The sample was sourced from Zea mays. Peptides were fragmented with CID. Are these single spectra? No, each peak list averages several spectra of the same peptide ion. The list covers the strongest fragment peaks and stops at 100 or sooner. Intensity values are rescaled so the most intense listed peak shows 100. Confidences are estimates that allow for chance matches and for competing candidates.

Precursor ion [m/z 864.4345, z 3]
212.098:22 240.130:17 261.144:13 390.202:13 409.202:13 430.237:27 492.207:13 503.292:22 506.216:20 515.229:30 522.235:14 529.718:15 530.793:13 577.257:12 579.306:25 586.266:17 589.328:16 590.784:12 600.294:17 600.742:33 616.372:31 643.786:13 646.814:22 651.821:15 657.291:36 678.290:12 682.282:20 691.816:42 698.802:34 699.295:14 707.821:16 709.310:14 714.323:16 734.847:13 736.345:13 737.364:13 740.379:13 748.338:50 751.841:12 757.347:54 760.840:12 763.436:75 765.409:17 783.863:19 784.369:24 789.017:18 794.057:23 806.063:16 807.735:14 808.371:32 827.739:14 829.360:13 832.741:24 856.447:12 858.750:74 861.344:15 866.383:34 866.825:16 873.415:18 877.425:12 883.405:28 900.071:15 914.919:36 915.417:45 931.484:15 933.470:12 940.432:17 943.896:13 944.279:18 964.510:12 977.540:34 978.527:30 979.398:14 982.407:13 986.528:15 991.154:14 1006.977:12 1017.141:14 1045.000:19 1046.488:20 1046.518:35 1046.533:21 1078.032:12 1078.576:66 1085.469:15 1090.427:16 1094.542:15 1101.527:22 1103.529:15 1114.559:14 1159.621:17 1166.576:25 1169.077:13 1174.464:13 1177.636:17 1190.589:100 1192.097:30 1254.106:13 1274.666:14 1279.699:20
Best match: PNPQGSFHYGDITVTDVFLLQSR
ID confidence: firm
Alternative assignments: n/a
Mods: none
Monoisotopic mass: 2590.2816 Da
Intensity explained: 43%
Backbone bonds with an ion: 12 of 22
Order not shown by the fragments: P1-N2, P3-Q4, G5-G10, D16-V17, Q21-R23
Assignments: y3 +QSR 390.20, y4 +L 503.29, y5 +L 616.37, y6 +F 763.44, y8 +DV 977.54, y9 +T 1078.58, y10 +V 1177.64, y10(2+) 589.33, y19(2+) 1078.03, y21(2+) +PQ 1190.59, y21(3+) 794.06, b2 +PN 212.10, b10 1085.47, b11(2+) +D 600.74, b12(2+) +I 657.29, b13(2+) +T 707.82, b14(2+) +V 757.35, b17(2+) +TDV 914.92, b19(2+) +FL 1045.00, b20(2+) +L 1101.53, y9-H2O(2+) 530.79, y10-H2O 1159.62, b9-NH3(2+) 506.22, b13-H2O(2+) 698.80, b13-NH3(2+) 699.30, b14-H2O(2+) 748.34, p-NH3(3+) 858.75, b17(2+) 13C 915.42